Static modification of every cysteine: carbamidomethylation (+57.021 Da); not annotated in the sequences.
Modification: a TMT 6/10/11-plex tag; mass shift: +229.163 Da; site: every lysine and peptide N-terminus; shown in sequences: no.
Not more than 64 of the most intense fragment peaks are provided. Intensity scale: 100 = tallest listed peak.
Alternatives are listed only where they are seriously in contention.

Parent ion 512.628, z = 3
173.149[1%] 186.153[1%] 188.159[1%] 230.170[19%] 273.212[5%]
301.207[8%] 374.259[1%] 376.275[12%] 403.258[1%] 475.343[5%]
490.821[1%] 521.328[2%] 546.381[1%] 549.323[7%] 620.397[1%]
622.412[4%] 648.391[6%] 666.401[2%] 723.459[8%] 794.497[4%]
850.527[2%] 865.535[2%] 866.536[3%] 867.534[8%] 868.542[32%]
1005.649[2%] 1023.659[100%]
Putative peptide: STSEENIGIK
Estimated confidence: 60%
Observed mass: 1534.862 Da
Peaks accounted for:
| m/z | ion |
|---|---|
| 230.170 | cleaved tag |
| 376.275 | y1 |
| 546.381 | y3 |

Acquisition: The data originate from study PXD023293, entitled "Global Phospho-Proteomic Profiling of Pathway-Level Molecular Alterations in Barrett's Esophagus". Sample organism: Homo sapiens. Sample conditions: material: esophageal biopsy; multiplexed: Barrett's esophagus, paired adjacent normal and non-Barrett's control biopsies. The protease here was trypsin. Mass spectrometer: Q Exactive HF-X. The peak lists were processed by MaxQuant, which moves fragments of known charge to their 1+ m/z.